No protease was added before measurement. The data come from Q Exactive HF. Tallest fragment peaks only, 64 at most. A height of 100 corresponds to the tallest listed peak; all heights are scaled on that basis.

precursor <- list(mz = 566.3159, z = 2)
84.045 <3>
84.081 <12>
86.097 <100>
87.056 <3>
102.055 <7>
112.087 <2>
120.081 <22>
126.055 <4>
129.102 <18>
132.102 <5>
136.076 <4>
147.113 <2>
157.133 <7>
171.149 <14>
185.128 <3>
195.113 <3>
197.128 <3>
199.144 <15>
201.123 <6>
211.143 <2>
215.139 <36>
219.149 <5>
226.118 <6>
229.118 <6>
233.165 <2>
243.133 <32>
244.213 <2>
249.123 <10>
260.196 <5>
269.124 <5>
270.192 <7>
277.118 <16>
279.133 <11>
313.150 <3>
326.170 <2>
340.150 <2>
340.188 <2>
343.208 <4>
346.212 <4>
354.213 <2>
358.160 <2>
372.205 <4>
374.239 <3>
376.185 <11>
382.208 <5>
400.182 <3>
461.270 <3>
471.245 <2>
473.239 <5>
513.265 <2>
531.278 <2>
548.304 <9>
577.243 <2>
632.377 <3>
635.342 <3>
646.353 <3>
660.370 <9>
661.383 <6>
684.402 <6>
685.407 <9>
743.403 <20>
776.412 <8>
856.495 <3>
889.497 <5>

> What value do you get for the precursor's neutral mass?
M = (m/z − 1.00728) × 2 = 1130.617 Da.

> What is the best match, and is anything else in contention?
LEIDISSNKL, probability 95%

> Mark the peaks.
{"84.045": "imm. E-H2O", "84.081": "imm. K-NH3", "86.097": "imm. L/I", "87.056": "imm. N", "102.055": "imm. E", "132.102": "y1+", "201.123": "internal IS", "215.139": "a2+", "229.118": "internal ID", "243.133": "b2+", "260.196": "y2+", "340.150": "internal EID-H2O", "358.160": "internal EID", "374.239": "y3+", "461.270": "y4+", "471.245": "b4+", "531.278": "y5-NH3+", "548.304": "y5+", "661.383": "y6+", "776.412": "y7+", "889.497": "y8+"}

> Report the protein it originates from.
Leucine-rich repeat serine/threonine-protein kinase 1 (LRRK1, Q38SD2), residues 332 to 341.

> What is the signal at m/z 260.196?
The ion at m/z 260.196 is y2+, corresponding to the last 2 residues (KL), charge 1+.

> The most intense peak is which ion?
m/z: 86.097 | Ion: imm. L/I | Description: the immonium ion of leucine or isoleucine

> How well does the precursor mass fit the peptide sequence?
The m/z should be 566.3164 in theory, so the error is -0.9 ppm.